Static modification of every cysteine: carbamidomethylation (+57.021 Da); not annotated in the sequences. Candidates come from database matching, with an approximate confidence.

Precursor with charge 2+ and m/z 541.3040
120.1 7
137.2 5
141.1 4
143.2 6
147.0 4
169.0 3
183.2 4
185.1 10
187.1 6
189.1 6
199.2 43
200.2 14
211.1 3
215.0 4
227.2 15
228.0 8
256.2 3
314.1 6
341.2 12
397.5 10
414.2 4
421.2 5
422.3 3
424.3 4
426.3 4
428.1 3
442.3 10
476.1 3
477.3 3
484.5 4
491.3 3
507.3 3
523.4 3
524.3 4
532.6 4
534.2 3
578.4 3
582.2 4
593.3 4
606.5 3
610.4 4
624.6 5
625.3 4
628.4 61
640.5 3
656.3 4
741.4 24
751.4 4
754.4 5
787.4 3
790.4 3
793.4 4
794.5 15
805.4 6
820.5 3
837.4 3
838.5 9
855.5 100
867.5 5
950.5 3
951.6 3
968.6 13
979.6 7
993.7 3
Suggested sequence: LLNIWQER[+10.0083] [99%]
Chemical formula: C43[13C]6H78N10[15N]4O13
Theoretical neutral mass: 1080.5955 Da
Precursor error: -1.9 ppm
Share of listed intensity explained: 61%
Species: Homo sapiens
Order not fixed by the main ion series: none
Assignments:
120.1 7 n/a
137.2 5 n/a
141.1 4 n/a
143.2 6 n/a
147.0 4 n/a
169.0 3 n/a
183.2 4 n/a
185.1 10 y1
187.1 6 n/a
189.1 6 n/a
199.2 43 a2
200.2 14 n/a
211.1 3 n/a
215.0 4 n/a
227.2 15 b2
228.0 8 n/a
256.2 3 n/a
314.1 6 y2
341.2 12 b3
397.5 10 n/a
414.2 4 n/a
421.2 5 n/a
422.3 3 n/a
424.3 4 y3-H2O
426.3 4 a4
428.1 3 n/a
442.3 10 y3
476.1 3 n/a
477.3 3 n/a
484.5 4 n/a
491.3 3 n/a
507.3 3 n/a
523.4 3 n/a
524.3 4 n/a
532.6 4 n/a
534.2 3 n/a
578.4 3 n/a
582.2 4 n/a
593.3 4 n/a
606.5 3 n/a
610.4 4 y4-H2O
624.6 5 n/a
625.3 4 n/a
628.4 61 y4
640.5 3 b5
656.3 4 n/a
741.4 24 y5
751.4 4 b6-NH3
754.4 5 n/a
787.4 3 n/a
790.4 3 n/a
793.4 4 n/a
794.5 15 n/a
805.4 6 n/a
820.5 3 n/a
837.4 3 y6-H2O
838.5 9 y6-NH3
855.5 100 y6
867.5 5 n/a
950.5 3 y7-H2O
951.6 3 y7-NH3
968.6 13 y7
979.6 7 n/a
993.7 3 n/a

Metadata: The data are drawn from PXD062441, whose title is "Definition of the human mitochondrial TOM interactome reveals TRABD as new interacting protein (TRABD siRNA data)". Derived from Homo sapiens. Sample conditions: strain: HEK293 Flp-In T-REx; material: whole cell lysate; medium: SILAC DMEM high glucose with 10% dialyzed FBS; time: 72 h after siRNA transfection; silac mix: TRABD siRNA versus non-targeting siRNA. Enzymatic digestion was performed using trypsin. Recorded with HCD fragmentation (instrument: Orbitrap Ascend). Expect fragment mass errors of up to 0.5 m/z.